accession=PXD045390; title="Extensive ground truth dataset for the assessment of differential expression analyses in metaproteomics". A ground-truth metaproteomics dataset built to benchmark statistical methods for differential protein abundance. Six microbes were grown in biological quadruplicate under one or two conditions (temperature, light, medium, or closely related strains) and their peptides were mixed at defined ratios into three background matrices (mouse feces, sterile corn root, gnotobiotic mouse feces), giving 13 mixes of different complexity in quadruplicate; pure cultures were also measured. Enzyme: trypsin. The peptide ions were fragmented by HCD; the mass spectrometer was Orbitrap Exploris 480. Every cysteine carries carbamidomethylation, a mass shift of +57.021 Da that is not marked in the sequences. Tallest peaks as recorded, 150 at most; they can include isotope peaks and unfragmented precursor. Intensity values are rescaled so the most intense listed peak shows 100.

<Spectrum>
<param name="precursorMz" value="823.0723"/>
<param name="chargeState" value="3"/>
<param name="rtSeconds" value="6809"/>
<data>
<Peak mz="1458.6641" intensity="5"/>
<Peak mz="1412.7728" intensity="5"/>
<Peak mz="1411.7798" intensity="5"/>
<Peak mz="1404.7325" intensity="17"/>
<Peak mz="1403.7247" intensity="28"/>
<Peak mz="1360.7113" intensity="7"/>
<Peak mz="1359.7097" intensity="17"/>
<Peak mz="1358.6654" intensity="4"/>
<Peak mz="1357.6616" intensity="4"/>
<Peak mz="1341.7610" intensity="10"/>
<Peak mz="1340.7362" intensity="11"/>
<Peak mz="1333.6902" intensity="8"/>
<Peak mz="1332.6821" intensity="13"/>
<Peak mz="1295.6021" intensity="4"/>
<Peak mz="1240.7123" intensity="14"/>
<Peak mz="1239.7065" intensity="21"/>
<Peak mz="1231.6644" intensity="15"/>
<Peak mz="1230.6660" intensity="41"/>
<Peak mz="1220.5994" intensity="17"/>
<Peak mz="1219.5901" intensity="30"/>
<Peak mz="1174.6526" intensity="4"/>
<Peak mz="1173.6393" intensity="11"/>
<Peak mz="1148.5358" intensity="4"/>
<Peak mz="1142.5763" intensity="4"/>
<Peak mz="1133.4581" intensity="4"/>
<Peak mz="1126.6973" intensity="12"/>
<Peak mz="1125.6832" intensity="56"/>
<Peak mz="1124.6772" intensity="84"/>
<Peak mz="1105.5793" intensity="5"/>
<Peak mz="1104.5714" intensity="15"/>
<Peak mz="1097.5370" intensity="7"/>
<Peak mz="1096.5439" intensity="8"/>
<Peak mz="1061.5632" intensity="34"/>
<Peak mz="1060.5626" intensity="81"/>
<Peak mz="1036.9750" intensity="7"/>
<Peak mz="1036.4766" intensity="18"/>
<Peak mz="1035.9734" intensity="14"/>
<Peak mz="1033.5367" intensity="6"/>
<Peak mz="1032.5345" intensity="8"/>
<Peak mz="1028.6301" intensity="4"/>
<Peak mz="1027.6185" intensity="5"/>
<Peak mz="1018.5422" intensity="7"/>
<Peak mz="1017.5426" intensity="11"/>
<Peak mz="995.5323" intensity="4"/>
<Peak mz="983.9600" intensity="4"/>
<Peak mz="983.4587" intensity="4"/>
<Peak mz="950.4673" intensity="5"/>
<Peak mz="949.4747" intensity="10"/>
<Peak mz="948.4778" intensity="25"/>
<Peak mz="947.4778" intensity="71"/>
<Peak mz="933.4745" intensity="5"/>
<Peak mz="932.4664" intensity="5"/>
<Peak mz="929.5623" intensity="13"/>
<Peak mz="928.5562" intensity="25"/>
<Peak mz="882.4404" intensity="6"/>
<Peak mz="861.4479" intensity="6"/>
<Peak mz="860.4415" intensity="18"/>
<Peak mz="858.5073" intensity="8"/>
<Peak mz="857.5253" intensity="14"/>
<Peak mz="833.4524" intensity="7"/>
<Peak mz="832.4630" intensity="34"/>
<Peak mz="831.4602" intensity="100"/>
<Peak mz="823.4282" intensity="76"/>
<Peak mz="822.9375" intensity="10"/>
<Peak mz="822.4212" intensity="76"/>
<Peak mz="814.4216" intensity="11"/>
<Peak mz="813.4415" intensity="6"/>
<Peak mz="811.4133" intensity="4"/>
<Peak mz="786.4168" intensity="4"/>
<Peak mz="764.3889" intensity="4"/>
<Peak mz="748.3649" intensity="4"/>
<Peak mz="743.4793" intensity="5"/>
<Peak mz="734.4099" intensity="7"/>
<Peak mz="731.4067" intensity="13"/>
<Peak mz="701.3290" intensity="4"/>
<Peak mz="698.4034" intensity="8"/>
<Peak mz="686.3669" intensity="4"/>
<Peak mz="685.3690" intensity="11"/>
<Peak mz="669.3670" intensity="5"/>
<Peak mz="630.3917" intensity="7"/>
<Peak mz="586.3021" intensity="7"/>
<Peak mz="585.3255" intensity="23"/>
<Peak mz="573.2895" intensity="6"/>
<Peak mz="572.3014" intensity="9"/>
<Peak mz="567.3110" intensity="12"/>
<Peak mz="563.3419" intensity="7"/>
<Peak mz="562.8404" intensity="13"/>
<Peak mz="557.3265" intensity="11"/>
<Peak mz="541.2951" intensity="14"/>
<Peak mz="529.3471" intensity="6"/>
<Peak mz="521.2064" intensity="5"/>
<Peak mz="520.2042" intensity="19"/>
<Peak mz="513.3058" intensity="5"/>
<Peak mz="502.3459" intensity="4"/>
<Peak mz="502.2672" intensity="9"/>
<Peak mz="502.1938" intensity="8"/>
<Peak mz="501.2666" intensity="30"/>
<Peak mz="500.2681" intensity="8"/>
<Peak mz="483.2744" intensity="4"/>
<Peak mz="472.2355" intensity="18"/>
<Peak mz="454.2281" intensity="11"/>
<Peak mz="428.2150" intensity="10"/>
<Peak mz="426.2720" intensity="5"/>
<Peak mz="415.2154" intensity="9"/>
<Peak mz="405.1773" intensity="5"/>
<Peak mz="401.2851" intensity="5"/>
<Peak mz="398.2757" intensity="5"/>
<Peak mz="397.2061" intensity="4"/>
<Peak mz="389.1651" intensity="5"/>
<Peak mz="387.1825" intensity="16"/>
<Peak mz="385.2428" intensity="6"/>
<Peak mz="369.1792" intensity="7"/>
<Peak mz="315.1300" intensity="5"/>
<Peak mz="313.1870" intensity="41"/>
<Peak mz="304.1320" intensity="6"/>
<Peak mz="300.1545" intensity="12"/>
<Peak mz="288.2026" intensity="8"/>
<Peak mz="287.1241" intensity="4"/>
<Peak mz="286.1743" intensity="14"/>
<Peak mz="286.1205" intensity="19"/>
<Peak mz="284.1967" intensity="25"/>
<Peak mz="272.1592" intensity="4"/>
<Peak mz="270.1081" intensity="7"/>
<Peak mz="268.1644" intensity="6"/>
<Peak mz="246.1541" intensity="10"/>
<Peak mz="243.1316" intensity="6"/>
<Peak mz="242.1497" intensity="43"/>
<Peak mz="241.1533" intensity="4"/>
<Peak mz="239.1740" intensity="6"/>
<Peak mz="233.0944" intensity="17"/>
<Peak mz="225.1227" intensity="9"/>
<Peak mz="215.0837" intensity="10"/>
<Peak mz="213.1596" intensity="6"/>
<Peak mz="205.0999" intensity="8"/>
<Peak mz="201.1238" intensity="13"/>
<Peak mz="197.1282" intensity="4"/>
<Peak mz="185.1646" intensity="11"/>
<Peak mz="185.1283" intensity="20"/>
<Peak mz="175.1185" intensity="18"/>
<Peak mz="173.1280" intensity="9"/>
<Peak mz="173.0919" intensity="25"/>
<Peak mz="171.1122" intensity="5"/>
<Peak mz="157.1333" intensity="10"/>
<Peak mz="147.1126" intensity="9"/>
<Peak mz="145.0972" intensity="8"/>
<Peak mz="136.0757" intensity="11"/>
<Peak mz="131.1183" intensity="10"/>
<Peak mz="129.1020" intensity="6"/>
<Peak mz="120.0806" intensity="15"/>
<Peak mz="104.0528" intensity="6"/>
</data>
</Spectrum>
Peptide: LAVLPDETAVYFGHEYTLSN(+0.98)AR 0.30
Measured neutral mass: 2466.195 Da
Annotation: 120.0806 F immonium, 136.0757 Y immonium, 157.1333 a2, 175.1185 y1, 185.1283 b2, 246.1541 y2, 284.1967 b3, 1035.9734 y18 2+, 1036.4766 y18 2+ 13C, 1036.9750 y18 2+ 13C2, 1148.5358 y10, 1295.6021 y11, 1458.6641 y12